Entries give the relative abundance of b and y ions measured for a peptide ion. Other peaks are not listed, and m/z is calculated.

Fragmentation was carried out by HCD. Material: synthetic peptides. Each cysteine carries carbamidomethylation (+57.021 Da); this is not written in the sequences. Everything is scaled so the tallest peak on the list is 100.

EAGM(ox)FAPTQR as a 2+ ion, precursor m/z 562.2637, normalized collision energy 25
175.119 4 (y1)
201.087 3 (b2)
258.108 3 (b3)
303.178 2 (y2)
360.195 1 (y6 2+)
404.225 3 (y3)
405.144 6 (b4)
433.713 5 (y7 2+)
462.224 7 (y8 2+)
497.742 3 (y9 2+)
501.278 100 (y4)
552.212 3 (b5)
572.315 42 (y5)
623.249 5 (b6)
719.383 38 (y6)
821.350 1 (b8)
866.419 2 (y7)
923.440 6 (y8)
949.408 1 (b9)
994.477 1 (y9)

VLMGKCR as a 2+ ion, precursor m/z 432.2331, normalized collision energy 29
175.119 21 (y1)
213.160 29 (b2)
260.637 3 (y4 2+)
326.157 29 (y5 2+)
382.699 31 (y6 2+)
463.245 5 (y3)
520.266 54 (y4)
651.307 100 (y5)
764.391 16 (y6)

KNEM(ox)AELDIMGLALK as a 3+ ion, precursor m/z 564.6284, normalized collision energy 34
147.113 33 (y1)
243.145 5 (b2)
260.115 6 (b4 2+)
260.197 25 (y2)
331.234 32 (y3)
360.155 7 (b6 2+)
372.188 12 (b3)
444.318 9 (y4)
501.340 100 (y5)
519.223 10 (b4)
590.260 22 (b5)
632.380 65 (y6)
719.303 34 (b6)
745.464 21 (y7)
832.387 6 (b7)
860.491 25 (y8)
947.414 40 (b8)
973.575 6 (y9)
1060.498 8 (b9)

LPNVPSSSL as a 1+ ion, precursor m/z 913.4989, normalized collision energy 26
211.144 3 (b2)
219.134 1 (y2)
306.166 2 (y3)
325.187 14 (b3)
393.198 1 (y4)
424.255 63 (b4)
490.251 100 (y5)
521.308 4 (b5)
589.319 10 (y6)
608.340 5 (b6)
695.372 8 (b7)
703.362 3 (y7)
782.404 8 (b8)
800.415 17 (y8)

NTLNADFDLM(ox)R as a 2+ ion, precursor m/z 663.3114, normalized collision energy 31
175.119 12 (y1)
216.098 100 (b2)
322.154 9 (y2)
329.182 28 (b3)
435.238 24 (y3)
442.203 1 (y7 2+)
443.225 9 (b4)
499.224 4 (y8 2+)
514.262 9 (b5)
550.265 23 (y4)
555.766 3 (y9 2+)
629.289 1 (b6)
697.334 44 (y5)
812.361 53 (y6)
883.398 56 (y7)
997.441 100 (y8)
1110.525 37 (y9)

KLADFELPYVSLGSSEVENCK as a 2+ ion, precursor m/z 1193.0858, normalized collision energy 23
307.143 7 (y2)
428.250 23 (b4)
550.229 14 (y4)
575.319 10 (b5)
649.297 7 (y5)
704.361 25 (b6)
817.445 100 (b7)
865.372 11 (y7)
1009.425 20 (y9)
1077.562 8 (b9)
1120.033 15 (b20 2+)
1122.510 16 (y10)
1129.038 15 (y20 2+)
1176.630 31 (b10)
1209.542 47 (y11)
1308.610 11 (y12)
1376.746 11 (b12)
1568.726 87 (y14)
1681.810 12 (y15)
1957.921 12 (y17)

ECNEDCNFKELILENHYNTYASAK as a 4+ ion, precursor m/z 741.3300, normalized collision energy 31
147.113 67 (y1)
218.150 36 (y2)
290.081 30 (b2)
305.182 55 (y3)
376.219 34 (y4)
404.123 8 (b3)
527.751 43 (y9 2+)
539.282 20 (y5)
584.773 48 (y10 2+)
640.330 26 (y6)
648.193 10 (b5)
649.294 29 (y11 2+)
705.836 100 (y12 2+)
719.032 15 (y18 3+)
754.373 64 (y7)
762.378 54 (y13 2+)
772.376 51 (y19 3+)
810.718 45 (y20 3+)
818.920 39 (y14 2+)
853.732 27 (y21 3+)
883.441 57 (y15 2+)
891.747 55 (y22 3+)
917.436 87 (y8)
945.090 6 (y23 3+)
947.489 29 (y16 2+)
1021.023 11 (y17 2+)
1054.495 29 (y9)
1168.538 25 (y10)
1297.581 22 (y11)
1410.665 23 (y12)
1523.749 5 (y13)

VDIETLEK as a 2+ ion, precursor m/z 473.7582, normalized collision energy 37
147.113 85 (y1)
215.103 86 (b2)
276.155 98 (y2)
310.169 1 (y5 2+)
328.187 3 (b3)
366.711 1 (y6 2+)
389.239 67 (y3)
490.287 100 (y4)
619.330 77 (y5)
732.414 55 (y6)
847.441 60 (y7)

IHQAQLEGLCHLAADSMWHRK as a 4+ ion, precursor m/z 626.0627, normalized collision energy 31
147.113 16 (y1)
220.640 2 (y3 2+)
251.150 27 (b2)
303.214 2 (y2)
313.680 2 (y4 2+)
379.200 8 (y5 2+)
379.209 8 (b3)
422.716 6 (y6 2+)
440.273 9 (y3)
450.246 2 (b4)
504.571 3 (y12 3+)
551.267 3 (y9 2+)
553.275 3 (b15 3+)
561.273 4 (y14 3+)
578.305 9 (b5)
582.286 4 (b16 3+)
607.809 7 (y10 2+)
626.352 100 (y4)
644.317 4 (b11 2+)
676.338 6 (y11 2+)
691.389 4 (b6)
708.347 3 (y18 3+)
736.377 3 (b13 2+)
756.353 9 (y12 2+)
757.393 4 (y5)
812.895 2 (y13 2+)
820.431 4 (b7)
829.409 3 (b15 2+)
841.406 7 (y14 2+)
844.425 5 (y6)
877.453 4 (b8)
905.927 5 (y15 2+)
959.452 4 (y7)
962.469 8 (y16 2+)
1026.499 2 (y17 2+)
1030.489 4 (y8)
1031.485 3 (b18 2+)
1101.526 5 (y9)
1214.610 3 (y10)

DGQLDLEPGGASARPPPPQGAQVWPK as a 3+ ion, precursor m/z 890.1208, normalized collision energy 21
173.056 1 (b2)
244.166 2 (y2)
301.114 15 (b3)
414.198 7 (b4)
430.245 1 (y3)
529.225 8 (b5)
529.313 1 (y4)
554.301 1 (y10 2+)
602.827 1 (y11 2+)
642.309 8 (b6)
651.354 4 (y12 2+)
684.331 1 (b14 2+)
729.404 1 (y13 2+)
764.923 1 (y14 2+)
771.352 22 (b7)
781.384 1 (b16 2+)
785.430 1 (y7)
808.439 3 (y15 2+)
843.957 1 (y16 2+)
868.405 1 (b8)
872.468 2 (y17 2+)
878.437 1 (b18 2+)
900.979 2 (y18 2+)
942.466 1 (b19 2+)
949.505 100 (y19 2+)
1010.542 1 (y9)
1014.026 21 (y20 2+)
1053.485 1 (b11)
1070.568 11 (y21 2+)
1128.082 15 (y22 2+)
1184.624 8 (y23 2+)
1301.700 1 (y12)
1367.655 1 (b14)

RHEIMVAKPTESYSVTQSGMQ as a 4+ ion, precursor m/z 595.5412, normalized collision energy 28
147.076 100 (y1)
268.651 7 (b4 2+)
278.117 22 (y2)
334.171 5 (b5 2+)
335.138 4 (y3)
383.705 8 (b6 2+)
419.224 4 (b7 2+)
422.170 16 (y4)
423.210 5 (b3)
536.294 12 (b4)
543.940 9 (b14 3+)
550.229 7 (y5)
610.645 18 (b16 3+)
646.843 9 (b11 2+)
651.277 11 (y6)
653.332 5 (b17 3+)
667.334 16 (b5)
682.342 15 (b18 3+)
690.359 29 (b12 2+)
750.345 8 (y7)
766.403 18 (b6)
771.890 25 (b13 2+)
815.406 37 (b14 2+)
837.440 23 (b7)
864.941 27 (b15 2+)
915.464 12 (b16 2+)
965.535 9 (b8)
979.494 6 (b17 2+)
1043.495 9 (y19 2+)
1051.520 9 (b19 2+)

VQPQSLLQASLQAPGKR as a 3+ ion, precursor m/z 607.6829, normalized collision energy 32
175.119 10 (y1)
228.134 47 (b2)
264.666 2 (y5 2+)
303.214 1 (y2)
325.187 1 (b3)
328.696 1 (y6 2+)
360.235 2 (y3)
385.238 3 (y7 2+)
428.754 2 (y8 2+)
453.246 1 (b4)
457.288 35 (y4)
464.272 2 (y9 2+)
528.325 24 (y5)
584.844 6 (y11 2+)
641.385 5 (y12 2+)
653.362 1 (b6)
656.384 24 (y6)
684.902 17 (y13 2+)
748.931 7 (y14 2+)
766.446 1 (b7)
769.468 10 (y7)
797.457 100 (y15 2+)
856.500 21 (y8)
894.504 1 (b8)
927.537 24 (y9)
1055.596 21 (y10)
1168.680 13 (y11)
1281.764 3 (y12)
1368.796 10 (y13)

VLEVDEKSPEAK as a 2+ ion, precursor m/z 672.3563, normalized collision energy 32
147.113 19 (y1)
213.160 100 (b2)
218.150 52 (y2)
342.202 61 (b3)
347.193 3 (y3)
394.711 4 (y7 2+)
441.271 5 (b4)
444.245 53 (y4)
452.225 11 (y8 2+)
501.759 28 (y9 2+)
531.277 47 (y5)
556.298 5 (b5)
566.280 46 (y10 2+)
622.822 48 (y11 2+)
659.372 25 (y6)
685.340 4 (b6)
788.415 29 (y7)
813.435 3 (b7)
900.467 10 (b8)
903.442 74 (y8)
997.520 1 (b9)
1002.510 53 (y9)
1126.563 6 (b10)
1131.553 63 (y10)
1197.600 3 (b11)
1244.637 6 (y11)